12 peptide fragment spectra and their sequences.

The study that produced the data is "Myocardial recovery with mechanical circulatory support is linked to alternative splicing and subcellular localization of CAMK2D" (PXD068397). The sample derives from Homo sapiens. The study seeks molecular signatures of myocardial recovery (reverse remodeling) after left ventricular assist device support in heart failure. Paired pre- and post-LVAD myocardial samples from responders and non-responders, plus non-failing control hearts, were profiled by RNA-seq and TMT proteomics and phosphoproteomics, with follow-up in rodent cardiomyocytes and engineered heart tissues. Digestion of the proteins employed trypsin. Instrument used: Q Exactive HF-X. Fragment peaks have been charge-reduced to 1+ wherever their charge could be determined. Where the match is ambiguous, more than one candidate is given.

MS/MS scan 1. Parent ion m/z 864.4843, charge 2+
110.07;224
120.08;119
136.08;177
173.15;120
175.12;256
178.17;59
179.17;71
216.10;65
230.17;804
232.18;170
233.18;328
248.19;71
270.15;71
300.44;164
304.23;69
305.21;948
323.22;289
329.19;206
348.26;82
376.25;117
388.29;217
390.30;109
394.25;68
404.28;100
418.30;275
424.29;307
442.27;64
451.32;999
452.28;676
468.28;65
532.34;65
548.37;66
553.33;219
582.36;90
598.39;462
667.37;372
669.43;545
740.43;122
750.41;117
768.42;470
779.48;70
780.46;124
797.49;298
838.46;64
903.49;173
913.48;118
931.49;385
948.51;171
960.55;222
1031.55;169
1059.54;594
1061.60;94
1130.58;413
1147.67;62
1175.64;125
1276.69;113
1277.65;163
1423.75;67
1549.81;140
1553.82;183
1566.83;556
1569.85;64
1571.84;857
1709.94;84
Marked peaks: 451.32 (y1); 598.39 (y2); 669.43 (y3); 797.49 (y4); 960.55 (y5); 1061.60 (y6); 1175.64 (y7); 1276.69 (y8); 452.28 (b1); 553.33 (b2); 667.37 (b3); 768.42 (b4); 931.49 (b5); 1059.54 (b6); 1130.58 (b7); 1277.65 (b8); 779.48 (y4-H2O); 780.46 (y4-NH3); 750.41 (b4-H2O); 913.48 (b5-H2O); 424.29 (a1); 740.43 (a4); 903.49 (a5); 1031.55 (a6); 216.10 (int. TN); 120.08 (imm. F); 136.08 (imm. Y); 305.21 (whole tag)
Likeliest peptide: [TMTpro]-FTNTYQAFK[TMTpro] (secure, 99%)
Monoisotopic mass: 1726.9540 Da
Backbone bonds with an ion: 8 of 8
Order not fixed by the main ion series: none

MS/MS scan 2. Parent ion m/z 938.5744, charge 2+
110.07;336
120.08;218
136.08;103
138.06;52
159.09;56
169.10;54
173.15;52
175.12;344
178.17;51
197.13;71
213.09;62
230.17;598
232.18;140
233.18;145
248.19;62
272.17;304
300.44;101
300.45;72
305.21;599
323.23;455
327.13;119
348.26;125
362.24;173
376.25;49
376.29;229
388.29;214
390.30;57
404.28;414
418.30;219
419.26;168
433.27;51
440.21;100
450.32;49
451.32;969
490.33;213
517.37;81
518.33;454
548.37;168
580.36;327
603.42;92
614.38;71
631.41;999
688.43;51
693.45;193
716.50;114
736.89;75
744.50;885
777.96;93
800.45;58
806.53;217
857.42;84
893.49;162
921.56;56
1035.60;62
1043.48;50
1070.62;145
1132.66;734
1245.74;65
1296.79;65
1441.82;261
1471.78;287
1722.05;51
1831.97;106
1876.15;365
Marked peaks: 451.32 (y1); 580.36 (y2); 693.45 (y3); 806.53 (y4); 921.56 (y5); 1035.60 (y6); 1132.66 (y7); 1245.74 (y8); 362.24 (b1); 419.26 (b2); 518.33 (b3); 631.41 (b4); 744.50 (b5); 1070.62 (b8); 1296.79 (b10); 490.33 (a3); 603.42 (a4); 716.50 (a5); 1876.15 (prec); 327.13 (int. PND); 440.21 (int. LPND); 305.21 (whole tag)
Likeliest peptide: [TMTpro]-GGVLLPNDLLEK[TMTpro] (secure, 99%)
Monoisotopic mass: 1875.1326 Da
Backbone bonds with an ion: 11 of 11
Source protein: A-kinase anchor protein 6 (AKAP6, Q13023)
Order not fixed by the main ion series: none

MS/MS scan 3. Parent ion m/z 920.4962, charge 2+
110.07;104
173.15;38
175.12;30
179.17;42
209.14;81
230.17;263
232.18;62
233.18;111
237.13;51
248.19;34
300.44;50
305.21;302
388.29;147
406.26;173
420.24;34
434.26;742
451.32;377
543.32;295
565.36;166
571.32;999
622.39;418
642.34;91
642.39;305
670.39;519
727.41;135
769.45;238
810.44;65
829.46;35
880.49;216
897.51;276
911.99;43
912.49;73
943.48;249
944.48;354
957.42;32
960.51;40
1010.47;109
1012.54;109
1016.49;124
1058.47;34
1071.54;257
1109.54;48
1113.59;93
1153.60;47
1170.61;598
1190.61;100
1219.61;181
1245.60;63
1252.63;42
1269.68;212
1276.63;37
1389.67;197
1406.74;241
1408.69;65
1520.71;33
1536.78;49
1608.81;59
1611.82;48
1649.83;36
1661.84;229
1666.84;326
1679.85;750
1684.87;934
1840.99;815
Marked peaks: 451.32 (y1); 565.36 (y2); 622.39 (y3); 769.45 (y4); 897.51 (y5); 1012.54 (y6); 1113.59 (y7); 1170.61 (y8); 1269.68 (y9); 1406.74 (y10); 434.26 (b1); 571.32 (b2); 670.39 (b3); 727.41 (b4); 943.48 (b6); 1071.54 (b7); 1389.67 (b10); 880.49 (y5-NH3); 810.44 (b5-H2O); 406.26 (a1); 543.32 (a2); 642.39 (a3); 209.14 (int. HV-CO); 237.13 (int. HV); 110.07 (imm. H); 305.21 (whole tag)
Likeliest peptide: [TMTpro]-EHVGTDQFGNK[TMTpro] (secure, 99%)
Monoisotopic mass: 1838.9772 Da
Backbone bonds with an ion: 10 of 10
Source protein: NADH dehydrogenase [ubiquinone] 1 alpha subcomplex assembly factor 2 (NDUFAF2, Q8N183)
Order not fixed by the main ion series: none

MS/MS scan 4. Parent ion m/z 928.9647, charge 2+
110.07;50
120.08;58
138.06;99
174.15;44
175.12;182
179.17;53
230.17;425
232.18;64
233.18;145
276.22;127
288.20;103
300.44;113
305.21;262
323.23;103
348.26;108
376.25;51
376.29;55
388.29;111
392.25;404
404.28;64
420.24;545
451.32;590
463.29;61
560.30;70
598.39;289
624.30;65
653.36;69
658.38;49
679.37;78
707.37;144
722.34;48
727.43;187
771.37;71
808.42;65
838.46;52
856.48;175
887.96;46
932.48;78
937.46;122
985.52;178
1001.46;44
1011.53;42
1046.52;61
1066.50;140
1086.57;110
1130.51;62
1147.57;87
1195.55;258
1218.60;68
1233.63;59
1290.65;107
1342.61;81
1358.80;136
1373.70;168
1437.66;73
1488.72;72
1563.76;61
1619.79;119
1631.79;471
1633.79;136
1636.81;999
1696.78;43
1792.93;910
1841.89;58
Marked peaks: 451.32 (y1); 598.39 (y2); 727.43 (y3); 856.48 (y4); 985.52 (y5); 1086.57 (y6); 1233.63 (y7); 1290.65 (y8); 420.24 (b1); 624.30 (b3); 771.37 (b4); 1001.46 (b6); 1130.51 (b7); 838.46 (y4-H2O); 1373.70 (y9-CH4SO); 560.30 (b3-CH4SO); 707.37 (b4-CH4SO); 808.42 (b5-CH4SO); 937.46 (b6-CH4SO); 1066.50 (b7-CH4SO); 1195.55 (b8-CH4SO); 1342.61 (b9-CH4SO); 392.25 (a1); 120.08 (imm. F); 305.21 (whole tag)
Likeliest peptide: [TMTpro]-DM[Oxidation]GFTEEEFK[TMTpro] (secure, 99%)
Monoisotopic mass: 1855.9159 Da
Backbone bonds with an ion: 9 of 9
Source protein: Adenosine deaminase (ADA, P00813)
Order not fixed by the main ion series: none

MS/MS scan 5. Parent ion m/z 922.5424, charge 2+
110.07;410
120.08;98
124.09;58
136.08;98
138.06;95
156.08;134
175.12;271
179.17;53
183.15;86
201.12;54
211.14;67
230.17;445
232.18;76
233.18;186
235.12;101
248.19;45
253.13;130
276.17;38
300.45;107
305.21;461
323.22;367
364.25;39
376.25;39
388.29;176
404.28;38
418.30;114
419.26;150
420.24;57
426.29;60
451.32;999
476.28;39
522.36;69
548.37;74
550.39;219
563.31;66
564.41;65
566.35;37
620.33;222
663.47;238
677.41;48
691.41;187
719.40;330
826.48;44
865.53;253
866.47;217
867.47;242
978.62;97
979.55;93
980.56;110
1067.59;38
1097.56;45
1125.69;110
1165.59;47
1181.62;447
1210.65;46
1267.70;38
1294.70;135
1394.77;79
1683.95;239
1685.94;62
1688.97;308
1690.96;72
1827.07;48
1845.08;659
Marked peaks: 451.32 (y1); 550.39 (y2); 663.47 (y3); 865.53 (y5); 978.62 (y6); 1125.69 (y7); 419.26 (b1); 476.28 (b2); 563.31 (b3); 620.33 (b4); 719.40 (b5); 866.47 (b6); 979.55 (b7); 1181.62 (b9); 1294.70 (b10); 691.41 (a5); 120.08 (imm. F); 305.21 (whole tag); 980.56 (b7 iso1)
Likeliest peptide: [TMTpro]-NGSGVFISDIVK[TMTpro] (secure, 99%)
Monoisotopic mass: 1843.0700 Da
Backbone bonds with an ion: 10 of 11
Source protein: InaD-like protein (PATJ, Q8NI35)
Order not fixed by the main ion series: S8-D9

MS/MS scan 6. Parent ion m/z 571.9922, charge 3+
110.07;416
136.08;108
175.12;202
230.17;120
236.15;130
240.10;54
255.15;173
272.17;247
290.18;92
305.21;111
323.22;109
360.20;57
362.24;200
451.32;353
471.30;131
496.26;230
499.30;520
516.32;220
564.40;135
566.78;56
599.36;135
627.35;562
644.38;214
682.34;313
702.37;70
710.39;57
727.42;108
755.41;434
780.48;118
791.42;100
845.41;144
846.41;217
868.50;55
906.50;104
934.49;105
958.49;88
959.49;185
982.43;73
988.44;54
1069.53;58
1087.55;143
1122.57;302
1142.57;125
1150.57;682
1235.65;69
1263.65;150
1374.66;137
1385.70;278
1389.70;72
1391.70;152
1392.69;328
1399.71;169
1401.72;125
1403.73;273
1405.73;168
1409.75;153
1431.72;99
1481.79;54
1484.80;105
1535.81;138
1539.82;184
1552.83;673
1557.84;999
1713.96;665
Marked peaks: 451.32 (y1); 564.40 (y2); 780.48 (y4); 360.20 (b3²⁺); 934.49 (b5); 1150.57 (b7); 1263.65 (b8); 1235.65 (y8-H2O); 702.37 (b3-NH3); 566.78 (b7-H2O²⁺); 906.50 (a5); 1122.57 (a7); 1713.96 (prec); 305.21 (whole tag)
Likeliest peptide: [TMTpro]-REESQSEIK[TMTpro] (probable, 90%)
Monoisotopic mass: 1712.9554 Da
Backbone bonds with an ion: 4 of 8
Source protein: Liprin-alpha-1 (PPFIA1, Q13136)
Order not fixed by the main ion series: R1-E3, S4-Q5, S6-E7

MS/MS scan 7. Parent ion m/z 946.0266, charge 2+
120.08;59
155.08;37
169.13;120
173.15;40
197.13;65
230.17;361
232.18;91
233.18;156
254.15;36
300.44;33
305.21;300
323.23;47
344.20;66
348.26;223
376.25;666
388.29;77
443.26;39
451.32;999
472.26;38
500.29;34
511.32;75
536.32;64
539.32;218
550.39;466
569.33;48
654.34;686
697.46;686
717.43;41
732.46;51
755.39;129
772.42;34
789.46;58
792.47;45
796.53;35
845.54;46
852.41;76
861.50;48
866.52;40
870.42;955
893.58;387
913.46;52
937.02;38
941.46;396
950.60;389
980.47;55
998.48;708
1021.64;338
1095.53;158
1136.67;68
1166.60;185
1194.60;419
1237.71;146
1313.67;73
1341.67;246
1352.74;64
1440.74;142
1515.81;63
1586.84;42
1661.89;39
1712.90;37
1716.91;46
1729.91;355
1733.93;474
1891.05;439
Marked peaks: 451.32 (y1); 550.39 (y2); 697.46 (y3); 796.53 (y4); 893.58 (y5); 950.60 (y6); 1021.64 (y7); 511.32 (y7²⁺); 1136.67 (y8); 1237.71 (y9); 1352.74 (y10); 1515.81 (y11); 376.25 (b1); 539.32 (b2); 654.34 (b3); 755.39 (b4); 870.42 (b5); 941.46 (b6); 998.48 (b7); 1095.53 (b8); 1194.60 (b9); 1341.67 (b10); 1440.74 (b11); 852.41 (b5-H2O); 980.47 (b7-H2O); 348.26 (a1); 913.46 (a6); 1166.60 (a9); 1313.67 (a10); 937.02 (prec-H2O²⁺); 1891.05 (prec); 155.08 (int. GP); 169.13 (int. PV-CO); 197.13 (int. PV); 254.15 (int. GPV); 344.20 (int. PVF); 120.08 (imm. F); 305.21 (whole tag)
Likeliest peptide: [TMTpro]-AYDTDAGPVFVK[TMTpro] (secure, 99%)
Monoisotopic mass: 1890.0384 Da
Backbone bonds with an ion: 11 of 11
Source protein: Fructosamine-3-kinase (FN3K, Q9H479)
Order not fixed by the main ion series: none

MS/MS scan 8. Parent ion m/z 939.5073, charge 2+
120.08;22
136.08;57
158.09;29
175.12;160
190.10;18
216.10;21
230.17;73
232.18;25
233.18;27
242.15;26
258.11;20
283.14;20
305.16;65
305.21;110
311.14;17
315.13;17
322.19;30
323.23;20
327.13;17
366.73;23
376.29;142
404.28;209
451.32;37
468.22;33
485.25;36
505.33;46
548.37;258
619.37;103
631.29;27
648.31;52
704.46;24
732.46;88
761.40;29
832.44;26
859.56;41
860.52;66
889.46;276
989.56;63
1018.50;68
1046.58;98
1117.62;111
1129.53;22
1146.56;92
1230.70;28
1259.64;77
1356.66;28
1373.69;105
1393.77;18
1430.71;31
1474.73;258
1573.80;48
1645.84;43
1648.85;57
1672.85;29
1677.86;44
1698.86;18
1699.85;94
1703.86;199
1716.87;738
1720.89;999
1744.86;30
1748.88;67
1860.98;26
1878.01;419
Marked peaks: 175.12 (y1); 322.19 (y2); 485.25 (y3); 648.31 (y4); 761.40 (y5); 832.44 (y6); 889.46 (y7); 1018.50 (y8); 1146.56 (y9); 1259.64 (y10); 1373.69 (y11); 1474.73 (y12); 404.28 (b1); 505.33 (b2); 619.37 (b3); 732.46 (b4); 860.52 (b5); 989.56 (b6); 1046.58 (b7); 1117.62 (b8); 1230.70 (b9); 1393.77 (b10); 158.09 (y1-NH3); 305.16 (y2-NH3); 468.22 (y3-NH3); 631.29 (y4-NH3); 1129.53 (y9-NH3); 1356.66 (y11-NH3); 376.29 (a1); 704.46 (a4); 1878.01 (prec); 216.10 (int. TN); 242.15 (int. LQ); 258.11 (int. QE); 283.14 (int. YF-CO); 311.14 (int. YF); 315.13 (int. QEG); 327.13 (int. YY); 120.08 (imm. F); 136.08 (imm. Y); 305.21 (whole tag)
Likeliest peptide: [TMTpro]-VTNLQEGAIYYFR (secure, 99%)
Monoisotopic mass: 1877.0008 Da
Backbone bonds with an ion: 12 of 12
Source protein: Titin (TTN, Q8WZ42)
Order not fixed by the main ion series: none

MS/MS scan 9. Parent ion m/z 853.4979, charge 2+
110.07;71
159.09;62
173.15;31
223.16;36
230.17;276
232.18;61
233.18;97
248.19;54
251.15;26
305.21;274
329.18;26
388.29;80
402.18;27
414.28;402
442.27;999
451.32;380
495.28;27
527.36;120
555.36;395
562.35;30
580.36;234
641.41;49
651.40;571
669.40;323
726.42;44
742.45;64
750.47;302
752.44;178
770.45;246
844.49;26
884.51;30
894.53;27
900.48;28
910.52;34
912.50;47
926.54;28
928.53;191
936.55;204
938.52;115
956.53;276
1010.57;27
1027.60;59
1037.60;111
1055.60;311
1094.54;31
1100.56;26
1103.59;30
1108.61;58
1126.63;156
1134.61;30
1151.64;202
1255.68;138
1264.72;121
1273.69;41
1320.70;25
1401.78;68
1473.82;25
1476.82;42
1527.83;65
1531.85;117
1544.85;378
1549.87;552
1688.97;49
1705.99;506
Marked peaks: 451.32 (y1); 580.36 (y2); 651.40 (y3); 750.47 (y4); 936.55 (y5); 1037.60 (y6); 1151.64 (y7); 1264.72 (y8); 442.27 (b1); 555.36 (b2); 669.40 (b3); 770.45 (b4); 956.53 (b5); 1055.60 (b6); 1126.63 (b7); 1255.68 (b8); 562.35 (y2-H2O); 1134.61 (y7-NH3); 752.44 (b4-H2O); 938.52 (b5-H2O); 414.28 (a1); 527.36 (a2); 641.41 (a3); 742.45 (a4); 928.53 (a5); 1027.60 (a6); 844.49 (prec-H2O²⁺); 1705.99 (prec); 329.18 (int. INT); 402.18 (int. NTW); 110.07 (imm. H); 159.09 (imm. W); 305.21 (whole tag)
Likeliest peptide: [TMTpro]-HINTWVAEK[TMTpro] (secure, 99%)
Monoisotopic mass: 1704.9808 Da
Backbone bonds with an ion: 8 of 8
Source protein: Serpin B6 (SERPINB6, P35237)
Order not fixed by the main ion series: none

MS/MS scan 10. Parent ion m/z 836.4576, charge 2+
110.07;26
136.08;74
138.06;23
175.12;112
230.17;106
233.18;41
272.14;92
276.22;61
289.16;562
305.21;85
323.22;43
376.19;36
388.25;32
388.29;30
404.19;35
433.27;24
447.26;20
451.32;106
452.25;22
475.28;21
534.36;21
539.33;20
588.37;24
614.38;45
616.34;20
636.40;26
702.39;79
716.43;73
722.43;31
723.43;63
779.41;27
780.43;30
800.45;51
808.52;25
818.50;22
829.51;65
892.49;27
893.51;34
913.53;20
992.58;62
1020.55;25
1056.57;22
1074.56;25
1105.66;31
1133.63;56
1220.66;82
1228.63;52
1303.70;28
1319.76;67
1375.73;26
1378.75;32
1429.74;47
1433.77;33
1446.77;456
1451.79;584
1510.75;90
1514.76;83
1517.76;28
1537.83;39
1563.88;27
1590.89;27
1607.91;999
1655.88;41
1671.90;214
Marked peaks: 175.12 (y1); 289.16 (y2); 404.19 (y3); 616.34 (y5); 779.41 (y6); 892.49 (y7); 1020.55 (y8); 1133.63 (y9); 1220.66 (y10); 452.25 (b1); 780.43 (b4); 893.51 (b5); 1056.57 (b6); 272.14 (y2-NH3); 475.28 (b2-CH4SO); 588.37 (b3-CH4SO); 716.43 (b4-CH4SO); 829.51 (b5-CH4SO); 992.58 (b6-CH4SO); 1105.66 (b7-CH4SO); 1319.76 (b9-CH4SO); 1671.90 (prec); 136.08 (imm. Y); 305.21 (whole tag)
Likeliest peptide: [TMTpro]-M[Oxidation]SLQLYLVDNR (secure, 99%)
Monoisotopic mass: 1670.8986 Da
Backbone bonds with an ion: 9 of 10
Source protein: 5'-AMP-activated protein kinase catalytic subunit alpha-2 (PRKAA2, P54646)
Order not fixed by the main ion series: L7-V8

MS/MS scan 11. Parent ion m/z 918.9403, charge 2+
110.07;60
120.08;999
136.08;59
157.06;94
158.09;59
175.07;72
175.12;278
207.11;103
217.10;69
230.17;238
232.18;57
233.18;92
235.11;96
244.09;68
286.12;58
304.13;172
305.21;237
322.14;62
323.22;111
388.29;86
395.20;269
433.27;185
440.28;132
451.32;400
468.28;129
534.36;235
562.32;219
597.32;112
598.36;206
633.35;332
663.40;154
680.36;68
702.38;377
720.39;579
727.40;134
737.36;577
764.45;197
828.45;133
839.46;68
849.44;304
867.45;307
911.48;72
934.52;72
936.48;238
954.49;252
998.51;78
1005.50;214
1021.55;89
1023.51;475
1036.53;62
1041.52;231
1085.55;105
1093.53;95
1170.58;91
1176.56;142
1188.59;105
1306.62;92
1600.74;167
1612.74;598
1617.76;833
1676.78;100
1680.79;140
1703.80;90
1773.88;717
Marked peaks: 175.12 (y1); 395.20 (y3); 737.36 (y6); 1093.53 (y9); 468.28 (b1); 597.32 (b2); 158.09 (y1-NH3); 1176.56 (y10-CH4SO); 680.36 (b3-CH4SO); 1036.53 (b6-CH4SO); 440.28 (a1); 136.08 (imm. Y); 305.21 (whole tag)
Likeliest peptide: [TMTpro]-YEM[Oxidation]LQDNVEGYR (probable, 90%)
Monoisotopic mass: 1835.8685 Da
Backbone bonds with an ion: 6 of 11
Source protein: Nucleoprotein TPR (TPR, P12270)
Order not fixed by the main ion series: L4-D6, N7-E9, G10-Y11

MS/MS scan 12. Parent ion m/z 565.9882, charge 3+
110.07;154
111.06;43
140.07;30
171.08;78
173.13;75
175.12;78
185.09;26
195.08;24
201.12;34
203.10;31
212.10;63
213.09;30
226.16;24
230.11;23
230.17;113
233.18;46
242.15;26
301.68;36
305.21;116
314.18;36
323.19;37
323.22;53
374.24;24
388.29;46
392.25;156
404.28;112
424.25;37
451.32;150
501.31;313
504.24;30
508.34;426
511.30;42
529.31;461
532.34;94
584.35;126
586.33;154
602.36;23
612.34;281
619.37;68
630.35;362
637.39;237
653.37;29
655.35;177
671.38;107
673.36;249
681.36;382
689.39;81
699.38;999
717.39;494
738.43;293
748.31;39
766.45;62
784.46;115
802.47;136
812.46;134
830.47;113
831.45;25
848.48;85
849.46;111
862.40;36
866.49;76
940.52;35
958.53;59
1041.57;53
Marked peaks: 451.32 (y1); 226.16 (y1²⁺); 508.34 (y2); 637.39 (y3); 738.43 (y4); 866.49 (y5); 392.25 (b1); 529.31 (b2); 630.35 (b3); 717.39 (b4); 830.47 (b5); 958.53 (b6); 619.37 (y3-H2O); 848.48 (y5-H2O); 849.46 (y5-NH3); 511.30 (b2-H2O); 612.34 (b3-H2O); 699.38 (b4-H2O); 812.46 (b5-H2O); 940.52 (b6-H2O); 1041.57 (b7-H2O); 501.31 (a2); 602.36 (a3); 689.39 (a4); 802.47 (a5); 173.13 (int. SI-CO); 201.12 (int. SI); 212.10 (int. QT-H2O); 230.11 (int. QT); 242.15 (int. IQ); 110.07 (imm. H); 305.21 (whole tag)
Likeliest peptide: [TMTpro]-SHTSIQTEGK[TMTpro] (secure, 99%)
Monoisotopic mass: 1694.9448 Da
Backbone bonds with an ion: 9 of 9
Source protein: Catenin alpha-3 (CTNNA3, Q9UI47)
Order not fixed by the main ion series: none